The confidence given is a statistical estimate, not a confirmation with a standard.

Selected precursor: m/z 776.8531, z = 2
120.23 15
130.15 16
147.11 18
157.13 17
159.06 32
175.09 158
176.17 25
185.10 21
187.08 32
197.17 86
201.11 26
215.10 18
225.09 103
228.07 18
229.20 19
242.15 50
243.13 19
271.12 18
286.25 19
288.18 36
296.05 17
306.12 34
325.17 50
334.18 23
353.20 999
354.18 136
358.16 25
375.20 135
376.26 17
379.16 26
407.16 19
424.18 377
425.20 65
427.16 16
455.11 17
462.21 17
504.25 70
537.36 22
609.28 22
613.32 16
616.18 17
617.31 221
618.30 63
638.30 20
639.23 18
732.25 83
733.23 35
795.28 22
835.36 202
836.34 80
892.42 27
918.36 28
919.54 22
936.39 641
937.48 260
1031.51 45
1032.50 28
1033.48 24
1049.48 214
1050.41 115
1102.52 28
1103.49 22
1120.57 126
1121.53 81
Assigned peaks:
mz,ion
175.09,y1
288.18,y2
375.20,y3
504.25,y4
617.31,y5
732.25,y6
835.36,y7
225.09,b2
353.20,b3
424.18,b4
537.36,b5
936.39,b8
1049.48,b9
358.16,y3-NH3
1031.51,y9-H3PO4
1102.52,y10-H3PO4
407.16,b4-NH3
197.17,a2
325.17,a3
354.18,b3 13C
376.26,y3 13C
425.20,b4 13C
618.30,y5 13C
733.23,y6 13C
836.34,y7 13C
937.48,b8 13C
1050.41,b9 13C
1103.49,y10-H3PO4 13C
Potential peptides:
#1 (pyro)-QLQALT(ph)CDLESLR (0.90)
Theoretical neutral mass: 1551.7004 Da | Error: -5.6 ppm | Share of listed intensity explained: 82% | Bond coverage: 11 of 12 | Order taken from the database: Q1-L2

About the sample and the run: Sample from Rattus norvegicus. Recorded for this sample: strain: Sprague Dawley; material: ventral tegmental area tissue; extract: RIPA lysate, SDS-PAGE in-gel trypsin digest. Mass spectrometer: Orbitrap Fusion Lumos. The fragment scans are low resolution (about ±0.5 m/z).